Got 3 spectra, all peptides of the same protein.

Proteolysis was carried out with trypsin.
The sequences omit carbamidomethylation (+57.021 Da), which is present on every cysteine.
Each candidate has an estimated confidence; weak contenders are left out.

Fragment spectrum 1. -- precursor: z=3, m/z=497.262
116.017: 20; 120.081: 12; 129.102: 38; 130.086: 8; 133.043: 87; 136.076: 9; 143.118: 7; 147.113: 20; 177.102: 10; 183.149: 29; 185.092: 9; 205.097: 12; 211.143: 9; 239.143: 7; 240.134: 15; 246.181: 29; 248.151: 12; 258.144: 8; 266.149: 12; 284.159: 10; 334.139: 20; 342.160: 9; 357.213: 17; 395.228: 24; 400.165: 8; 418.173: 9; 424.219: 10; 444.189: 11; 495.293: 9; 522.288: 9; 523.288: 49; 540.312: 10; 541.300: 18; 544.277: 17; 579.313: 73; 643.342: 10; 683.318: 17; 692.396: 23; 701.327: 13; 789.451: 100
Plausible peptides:
1. EKPSVCPLGFEVK (high, 99%)
Interpreted peaks: 120.081 (F immonium) | 129.102 (y1-H2O) | 130.086 (y1-NH3) | 133.043 (C(cam) immonium) | 147.113 (y1) | 177.102 (int(GF-CO)) | 183.149 (int(PL-CO)) | 185.092 (int(PS)) | 205.097 (int(GF)) | 211.143 (int(PL)) | 240.134 (b2-H2O) | 246.181 (y2) | 258.144 (b2) | 266.149 (int(PSV-H2O)) | 284.159 (int(PSV)) | 334.139 (int(GFE)) | 342.160 (b6-H2O^2+) | 357.213 (y3-H2O) | 395.228 (y7^2+) | 424.219 (b4-H2O) | 444.189 (int(PSVC)) | 522.288 (y4) | 523.288 (b5-H2O) | 541.300 (b5) | 544.277 (int(PLGFE)) | 579.313 (y5) | 643.342 (int(PLGFEV)) | 683.318 (b6-H2O) | 692.396 (y6) | 701.327 (b6) | 789.451 (y7)

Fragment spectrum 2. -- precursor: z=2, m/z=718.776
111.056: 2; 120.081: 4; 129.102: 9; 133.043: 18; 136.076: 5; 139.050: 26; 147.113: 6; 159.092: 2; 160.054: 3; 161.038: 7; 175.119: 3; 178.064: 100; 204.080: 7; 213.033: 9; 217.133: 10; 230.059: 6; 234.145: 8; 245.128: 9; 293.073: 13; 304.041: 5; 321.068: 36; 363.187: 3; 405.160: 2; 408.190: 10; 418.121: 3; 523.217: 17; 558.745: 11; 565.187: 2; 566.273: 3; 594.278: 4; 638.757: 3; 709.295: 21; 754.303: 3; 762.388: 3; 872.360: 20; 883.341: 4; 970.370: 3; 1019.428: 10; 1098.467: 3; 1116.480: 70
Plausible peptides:
1. CCPFYWCESK (high, 99%)
Interpreted peaks: 120.081 (F immonium) | 129.102 (y1-H2O) | 133.043 (a1) | 136.076 (Y immonium) | 147.113 (y1) | 159.092 (W immonium) | 217.133 (int(PF-CO)) | 234.145 (y2) | 245.128 (int(PF)) | 293.073 (a2) | 321.068 (b2) | 363.187 (y3) | 405.160 (int(CPF)) | 408.190 (int(PFY)) | 418.121 (b3) | 523.217 (y4) | 558.745 (y8^2+) | 565.187 (b4) | 638.757 (y9^2+) | 709.295 (y5) | 754.303 (int(PFYWC)) | 872.360 (y6) | 883.341 (int(PFYWCE)) | 1019.428 (y7) | 1098.467 (y8-H2O) | 1116.480 (y8)

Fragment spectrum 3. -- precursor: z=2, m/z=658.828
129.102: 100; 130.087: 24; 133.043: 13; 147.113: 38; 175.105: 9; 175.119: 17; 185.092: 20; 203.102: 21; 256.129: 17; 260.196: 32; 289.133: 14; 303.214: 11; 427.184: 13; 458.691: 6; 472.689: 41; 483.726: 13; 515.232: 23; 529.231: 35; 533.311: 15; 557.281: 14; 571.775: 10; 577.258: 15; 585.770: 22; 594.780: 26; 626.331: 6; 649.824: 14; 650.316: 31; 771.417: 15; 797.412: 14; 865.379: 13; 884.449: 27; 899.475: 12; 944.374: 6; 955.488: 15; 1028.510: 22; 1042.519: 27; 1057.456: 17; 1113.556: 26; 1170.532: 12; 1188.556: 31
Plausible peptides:
1. KCEQTHCIIK (high, 99%)
Interpreted peaks: 129.102 (y1-H2O) | 130.087 (y1-NH3) | 133.043 (C(cam) immonium) | 147.113 (y1) | 260.196 (y2) | 289.133 (b2) | 472.689 (b7^2+) | 529.231 (b8^2+) | 533.311 (y4) | 577.258 (b9-NH3^2+) | 585.770 (b9^2+) | 594.780 (y9^2+) | 649.824 (parent-H2O^2+) | 650.316 (parent-NH3^2+) | 771.417 (y6) | 899.475 (y7) | 944.374 (b7) | 1028.510 (y8) | 1057.456 (b8) | 1170.532 (b9) | 1188.556 (y9)

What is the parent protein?
Mucin-2 (MUC2, Q02817, Homo sapiens).